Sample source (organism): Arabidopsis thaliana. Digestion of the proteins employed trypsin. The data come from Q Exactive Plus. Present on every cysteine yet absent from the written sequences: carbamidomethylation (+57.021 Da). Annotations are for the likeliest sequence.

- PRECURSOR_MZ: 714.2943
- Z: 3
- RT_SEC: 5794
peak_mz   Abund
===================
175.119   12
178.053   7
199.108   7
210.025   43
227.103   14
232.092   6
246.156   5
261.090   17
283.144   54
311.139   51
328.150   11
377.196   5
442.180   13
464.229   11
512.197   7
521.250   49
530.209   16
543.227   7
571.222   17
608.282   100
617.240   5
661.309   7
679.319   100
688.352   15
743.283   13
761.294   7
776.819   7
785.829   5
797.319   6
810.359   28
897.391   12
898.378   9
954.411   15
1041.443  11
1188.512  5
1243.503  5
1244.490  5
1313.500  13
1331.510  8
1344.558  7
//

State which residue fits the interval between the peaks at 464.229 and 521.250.
The gap is 57.021, which matches glycine (G), residue mass 57.021.

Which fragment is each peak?
y1 +R	175.119
y2 +A	246.156
y3 +M	377.196
y4 +S	464.229
y5 +G	521.250
y6 +S	608.282
y7 +A	679.319
y8 +M	810.359
y9 +S	897.391
y10 +G	954.411
y11 +S	1041.443
y13 +SD	1243.503
y14 +T	1344.558
y16 2+ +PE	785.829
b2 +FY	311.139
b3 +M	442.180
b4 +E	571.222
b6 +PE	797.319
b12	1331.510
y7-H2O	661.309
y16-H2O 2+	776.819
b12-H2O	1313.500
a2	283.144
a4	543.227
EP-CO internal	199.108
EP internal	227.103
SGS internal	232.092
ME internal	261.090
PET internal	328.150
PETSD internal	530.209
PETSDS internal	617.240

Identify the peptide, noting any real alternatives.
FYMEPETSDSGSMASGSMAR
Certainty: 0.99

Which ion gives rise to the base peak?
The identity of the m/z 679.319 peak is y7: the last 7 residues (ASGSMAR), charge 1+.

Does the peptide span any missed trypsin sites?
None.